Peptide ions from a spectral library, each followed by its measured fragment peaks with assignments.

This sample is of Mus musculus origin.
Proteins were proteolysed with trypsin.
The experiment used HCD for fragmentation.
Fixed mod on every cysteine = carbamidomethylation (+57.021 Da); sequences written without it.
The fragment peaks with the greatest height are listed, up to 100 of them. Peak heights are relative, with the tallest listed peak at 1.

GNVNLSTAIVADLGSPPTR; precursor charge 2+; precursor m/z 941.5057
110.072	0.091
120.081	0.142
127.050	0.028
129.103	0.101
133.043	0.103
136.076	0.031
141.102	0.049
157.097	0.046
169.097	0.101
170.118	0.089
172.072	0.385 = b2
175.119	0.146 = y1
200.139	0.093 = internal NL-28
214.119	0.173 = internal NV
226.119	0.116
227.102	0.024
228.135	0.122 = internal NL
240.134	0.091 = internal LGS-18
241.094	0.025
243.145	0.032 = a3
244.129	0.030
256.129	0.033
258.146	0.033 = internal LGS
271.140	0.142 = b3
272.172	0.144
282.181	0.031
283.141	0.080
286.115	0.024
305.660	0.048
327.204	0.023 = internal VNL
339.202	0.044
357.159	0.092
368.157	0.110 = b4-17
373.217	0.024 = y3
382.174	0.024
385.182	0.124 = b4
386.212	0.024
399.199	0.069
410.238	0.041
424.182	0.027
436.220	0.107
453.246	0.326 = y4-17
464.216	0.080
470.273	0.770 = y4
481.241	0.126 = b5-17
498.267	0.177 = b5
524.283	0.031
557.305	0.132 = y5
568.272	0.079 = b6-17
585.299	0.036 = b6
604.341	0.101
614.328	0.204 = y6
630.813	0.042
631.315	0.050
651.314	0.038
654.282	0.043
675.380	0.074
704.336	0.029
721.362	0.081
722.347	0.049
723.328	0.035
727.411	0.573 = y7
739.374	0.035 = b8-18
740.362	0.087 = b8-17
746.414	0.106
747.418	0.109
757.385	0.100 = b8
767.368	0.088
838.409	0.097
842.436	0.263 = y8
861.441	0.088
862.460	0.027
870.464	0.041 = b9
909.442	0.154
913.474	0.617 = y9
913.571	0.031
949.477	0.036
1005.500	0.144
1012.543	0.927 = y10
1029.521	0.042
1056.510	0.110
1092.527	0.125
1093.532	0.133
1125.629	0.713 = y11
1164.567	0.034
1196.663	0.510 = y12
1217.542	0.034
1243.607	0.030
1260.619	0.305
1261.622	0.375
1297.709	0.570 = y13
1297.870	0.039
1348.721	0.121
1384.744	1.000 = y14
1497.824	0.244 = y15
1611.873	0.131 = y16
Conf.: 99%

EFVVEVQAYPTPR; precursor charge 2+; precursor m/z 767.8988
100.465	0.021
102.055	0.017 = a1
110.072	0.023
113.417	0.018
120.081	0.176 = imm F
121.633	0.018
129.103	0.037
136.076	0.065 = imm Y
143.118	0.020
147.113	0.034
148.138	0.020
159.092	0.029
171.113	0.025
171.149	0.108 = internal VV-28
173.129	0.019
175.119	0.061 = y1
195.217	0.020
199.144	0.101 = internal VV
201.123	0.079 = internal VE-28
212.139	0.023
219.149	0.034 = internal FV-28
228.134	0.064 = internal VQ
229.118	0.229 = internal VE
231.100	0.021
231.113	0.186
246.181	0.060
247.144	0.025 = internal FV
249.123	0.687 = a2
255.145	0.152 = y2-17
259.108	0.157 = b2-18
272.124	0.032
272.172	0.235 = y2
277.118	0.840 = b2
299.171	0.021 = internal VQA
305.685	0.033
317.217	0.019
328.186	0.132 = internal VVE
330.181	0.085
351.611	0.019
357.175	0.031 = internal EVQ
358.177	0.237 = b3-18
359.265	0.021
375.202	0.023
376.187	0.428 = b3
409.188	0.021
409.230	0.037
416.287	0.033
426.245	0.057
428.215	0.027 = internal EVQA
429.250	0.038
446.279	0.021
447.257	0.024 = a4
452.261	0.074 = y4-18
453.247	0.078 = y4-17
457.242	0.099 = b4-18
459.221	0.022 = internal YPTP
470.272	0.536 = y4
475.255	0.122 = b4
477.243	0.019
481.269	0.076
487.216	0.020
494.276	0.089
505.228	0.070
522.273	0.058
560.279	0.020
576.310	0.025
586.288	0.072 = b5-18
587.311	0.033
593.345	0.025
604.298	0.075 = b5
616.309	0.028 = y5-17
621.338	0.021
633.334	0.479 = y5
704.372	0.526 = y6
788.402	0.027
814.419	0.037 = y7-18
815.405	0.097 = y7-17
832.430	0.808 = y7
931.499	0.834 = y8
1016.516	0.028
1042.529	0.072 = y9-18
1060.542	1.000 = y9
1069.586	0.021
1159.610	0.869 = y10
1214.660	0.022
1258.679	0.189 = y11
Conf.: 99%

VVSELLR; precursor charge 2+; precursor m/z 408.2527
110.072	0.029
120.081	0.078
129.102	0.034
136.076	0.035
147.113	0.031
159.237	0.022
171.149	0.516 = a2
175.119	0.146 = y1
187.144	0.026
199.144	0.088 = b2
217.082	0.040 = internal SE
221.165	0.023
271.177	0.026 = y2-17
330.166	0.098 = internal SEL
401.287	0.080 = y3
572.346	0.026
617.362	1.000 = y5
634.367	0.025
698.419	0.030 = y6-18
716.432	0.174 = y6
Conf.: 99%

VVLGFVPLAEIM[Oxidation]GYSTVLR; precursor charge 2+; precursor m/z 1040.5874
120.081	0.208 = imm F
129.037	0.052
136.076	0.067 = imm Y
148.131	0.051
154.123	0.271
168.078	0.046
170.118	0.086
171.149	0.600 = a2
175.120	0.086 = y1
183.150	0.061
199.145	0.259 = b2
259.144	0.045
301.193	0.053
304.166	0.313 = internal GFV
311.233	0.310
318.182	0.239 = internal LGF
323.233	0.087
327.227	0.055
341.243	0.315
369.250	0.166 = b4
372.229	0.056
389.254	0.164
403.235	0.344
417.250	0.366 = internal VLGF
471.297	0.094 = y4-17
488.322	0.274 = y4
502.304	0.075
516.319	0.467 = b5
575.352	0.058 = y5
733.894	0.090
795.439	0.076 = y7
991.565	0.068 = y9-64
1121.604	0.066
1184.595	0.063 = y10
1191.638	0.055 = y11-64
1192.644	0.082
1368.730	0.062 = y12
1401.775	1.000 = y13-64
1465.777	0.812 = y13
1500.843	0.153 = y14-64
1564.842	0.071 = y14
Conf.: 90%